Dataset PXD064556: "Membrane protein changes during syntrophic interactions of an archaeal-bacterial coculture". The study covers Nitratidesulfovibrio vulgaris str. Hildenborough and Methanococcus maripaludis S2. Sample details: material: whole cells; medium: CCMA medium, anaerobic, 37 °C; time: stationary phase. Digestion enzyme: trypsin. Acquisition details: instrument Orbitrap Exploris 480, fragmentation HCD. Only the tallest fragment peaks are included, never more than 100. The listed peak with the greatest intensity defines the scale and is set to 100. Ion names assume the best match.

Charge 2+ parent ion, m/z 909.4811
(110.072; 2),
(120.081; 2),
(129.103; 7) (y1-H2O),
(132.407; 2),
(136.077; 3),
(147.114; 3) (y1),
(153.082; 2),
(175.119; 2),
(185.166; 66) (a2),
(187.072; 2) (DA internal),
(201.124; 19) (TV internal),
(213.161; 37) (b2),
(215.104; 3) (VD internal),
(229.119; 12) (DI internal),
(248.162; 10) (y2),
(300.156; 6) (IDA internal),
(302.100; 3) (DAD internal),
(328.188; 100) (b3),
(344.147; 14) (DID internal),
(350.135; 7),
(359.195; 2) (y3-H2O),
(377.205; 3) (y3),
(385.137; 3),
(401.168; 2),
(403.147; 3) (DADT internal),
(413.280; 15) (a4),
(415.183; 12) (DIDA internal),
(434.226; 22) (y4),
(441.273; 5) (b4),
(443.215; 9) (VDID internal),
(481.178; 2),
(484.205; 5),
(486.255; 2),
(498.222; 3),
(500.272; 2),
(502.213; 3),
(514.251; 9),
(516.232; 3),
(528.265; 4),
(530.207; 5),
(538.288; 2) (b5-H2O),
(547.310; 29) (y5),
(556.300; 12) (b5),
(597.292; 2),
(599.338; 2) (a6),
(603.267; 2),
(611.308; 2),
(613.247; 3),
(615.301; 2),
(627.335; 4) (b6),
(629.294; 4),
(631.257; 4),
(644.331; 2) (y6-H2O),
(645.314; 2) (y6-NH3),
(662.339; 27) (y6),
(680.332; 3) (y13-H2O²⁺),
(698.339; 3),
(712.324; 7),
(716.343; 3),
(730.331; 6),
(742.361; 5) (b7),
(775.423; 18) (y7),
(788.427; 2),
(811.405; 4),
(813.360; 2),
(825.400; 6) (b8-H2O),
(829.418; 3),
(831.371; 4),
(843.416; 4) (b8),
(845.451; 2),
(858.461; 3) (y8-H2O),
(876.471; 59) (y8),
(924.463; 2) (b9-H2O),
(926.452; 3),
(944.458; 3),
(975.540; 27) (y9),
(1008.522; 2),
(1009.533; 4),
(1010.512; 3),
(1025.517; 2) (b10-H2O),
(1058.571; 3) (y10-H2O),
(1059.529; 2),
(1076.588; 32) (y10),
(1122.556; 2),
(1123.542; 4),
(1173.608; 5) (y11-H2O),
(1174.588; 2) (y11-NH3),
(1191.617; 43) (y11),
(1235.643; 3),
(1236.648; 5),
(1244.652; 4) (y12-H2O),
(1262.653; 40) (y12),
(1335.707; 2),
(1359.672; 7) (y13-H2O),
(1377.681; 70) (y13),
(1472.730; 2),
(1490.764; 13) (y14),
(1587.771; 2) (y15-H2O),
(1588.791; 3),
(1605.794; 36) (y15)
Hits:
1. IVDIDADTVTLDLGETK (99%)
Calculated monoisotopic mass: 1816.9306 Da
Matched intensity: 84%
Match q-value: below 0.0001
Taxon: Nitratidesulfovibrio vulgaris
Precursor neutral mass: 1816.948 Da
Residues whose order the peaks leave open: I1-V2